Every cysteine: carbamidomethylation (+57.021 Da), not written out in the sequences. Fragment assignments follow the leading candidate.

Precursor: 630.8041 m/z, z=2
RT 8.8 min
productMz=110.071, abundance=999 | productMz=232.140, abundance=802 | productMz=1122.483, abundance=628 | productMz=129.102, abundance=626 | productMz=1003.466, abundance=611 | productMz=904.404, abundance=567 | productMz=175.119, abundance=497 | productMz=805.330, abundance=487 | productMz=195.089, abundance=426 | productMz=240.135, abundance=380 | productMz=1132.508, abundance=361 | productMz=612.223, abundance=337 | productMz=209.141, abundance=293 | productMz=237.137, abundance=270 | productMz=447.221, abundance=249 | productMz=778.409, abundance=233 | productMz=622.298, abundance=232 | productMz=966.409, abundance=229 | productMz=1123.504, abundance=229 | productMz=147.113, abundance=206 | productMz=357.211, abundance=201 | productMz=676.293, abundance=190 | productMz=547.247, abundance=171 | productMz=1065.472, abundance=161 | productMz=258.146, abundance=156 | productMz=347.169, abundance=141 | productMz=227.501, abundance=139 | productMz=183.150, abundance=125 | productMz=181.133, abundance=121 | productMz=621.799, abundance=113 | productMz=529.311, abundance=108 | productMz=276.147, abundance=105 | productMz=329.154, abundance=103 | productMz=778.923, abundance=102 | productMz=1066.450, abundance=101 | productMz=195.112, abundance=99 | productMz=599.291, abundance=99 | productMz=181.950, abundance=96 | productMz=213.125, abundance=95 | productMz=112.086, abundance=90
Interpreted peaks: 175.119 y1+, 232.140 y2+, 347.169 y3+, 547.247 y5+, 676.293 y6+, 805.330 y7+, 904.404 y8+, 1003.466 y9+, 1132.508 y10+, 258.146 b2+, 357.211 b3+, 329.154 y3-H2O+, 240.135 b2-H2O+, 621.799 prec-H2O++, 622.298 prec-NH3++, 112.086 Imm-R-NH3
Suggested sequence: KEVVEEAEN[Deamidated]GR
Confidence: 99%
Also possible: nothing close
Modified residues: deamidation on N9
Calculated mass: 1259.5994 Da
Precursor error: -4.5 ppm
Explained intensity: 46%
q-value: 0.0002
Order taken from the database: A7-E8

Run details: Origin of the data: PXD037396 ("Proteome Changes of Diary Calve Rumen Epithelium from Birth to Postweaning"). The sample is from Bos taurus. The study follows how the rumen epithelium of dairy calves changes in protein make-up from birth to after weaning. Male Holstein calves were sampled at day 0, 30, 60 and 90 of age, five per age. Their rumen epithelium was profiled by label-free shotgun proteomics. Sample details: strain: Holstein; material: rumen epithelium. Digestion was done with trypsin. Fragmentation by HCD; spectra measured on Q Exactive HF.